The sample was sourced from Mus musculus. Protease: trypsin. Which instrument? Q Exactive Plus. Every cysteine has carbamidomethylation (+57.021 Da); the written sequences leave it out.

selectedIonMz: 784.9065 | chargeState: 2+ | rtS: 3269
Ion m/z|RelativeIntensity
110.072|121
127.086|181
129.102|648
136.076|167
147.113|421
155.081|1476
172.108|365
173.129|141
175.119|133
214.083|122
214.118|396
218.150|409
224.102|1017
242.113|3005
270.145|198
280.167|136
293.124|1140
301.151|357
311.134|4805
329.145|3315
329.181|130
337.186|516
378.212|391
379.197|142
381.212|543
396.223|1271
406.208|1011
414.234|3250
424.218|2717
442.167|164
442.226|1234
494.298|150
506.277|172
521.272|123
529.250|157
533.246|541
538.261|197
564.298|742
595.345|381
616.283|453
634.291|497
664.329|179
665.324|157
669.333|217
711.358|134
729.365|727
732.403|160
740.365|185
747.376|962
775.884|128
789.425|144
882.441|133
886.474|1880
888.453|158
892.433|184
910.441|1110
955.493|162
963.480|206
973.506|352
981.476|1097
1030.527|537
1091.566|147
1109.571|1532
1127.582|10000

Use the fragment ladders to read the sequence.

For the precursor at m/z 784.9065 in charge state 2+, the neutral mass is 1567.798 Da.

Series: y; read from: C-terminus; start: water plus a proton (19.018):
y1 147.113: +128.095 = K
y2 218.150: +71.037 = A
y3 381.212: +163.062 = Y
y4 494.298: +113.086 = L/I
y5 595.345: +101.047 = T
y6 732.403: +137.058 = H
y7 789.425: +57.022 = G
y8 886.474: +97.049 = P
y9 973.506: +87.032 = S
y10 1030.527: +57.021 = G
y11 1127.582: +97.055 = P
How far from the last y ion to MH+? 441.22 = a gap that this step does not resolve

We read the b series from the N-terminus, starting from a proton (1.007):
b2 155.081: +154.074 = a gap, perhaps G + P
b3 242.113: +87.032 = S
b4 329.145: +87.032 = S
b5 442.226: +113.081 = L/I

These singly charged ions give only part of the sequence: [gap 154.074]SSLPGSPGHTLYAK. Any L could be I.

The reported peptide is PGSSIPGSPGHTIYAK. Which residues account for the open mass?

PG accounts for the 154.074 gap (calc. 154.074).
Its calculated mass is 1567.799 Da, and the precursor gives 1567.798.

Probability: 99%
Fragment annotation:
- 110.072: imm(H)
- 127.086: a_2
- 129.102: y_1-H2O
- 136.076: imm(Y)
- 147.113: y_1
- 155.081: b_2
- 214.118: a_3
- 218.150: y_2
- 224.102: b_3-H2O
- 242.113: b_3
- 301.151: a_4
- 311.134: b_4-H2O
- 329.145: b_4
- 381.212: y_3
- 414.234: a_5
- 424.218: b_5-H2O
- 442.226: b_5
- 494.298: y_4
- 521.272: b_6-H2O
- 529.250: b_12-H2O++
- 533.246: internal-PGSPGH
- 538.261: b_12++
- 564.298: y_11++
- 595.345: y_5
- 665.324: b_8-H2O
- 669.333: internal-PGHTIY
- 732.403: y_6
- 789.425: y_7
- 886.474: y_8
- 955.493: y_9-H2O
- 973.506: y_9
- 1030.527: y_10
- 1109.571: y_11-H2O
- 1127.582: y_11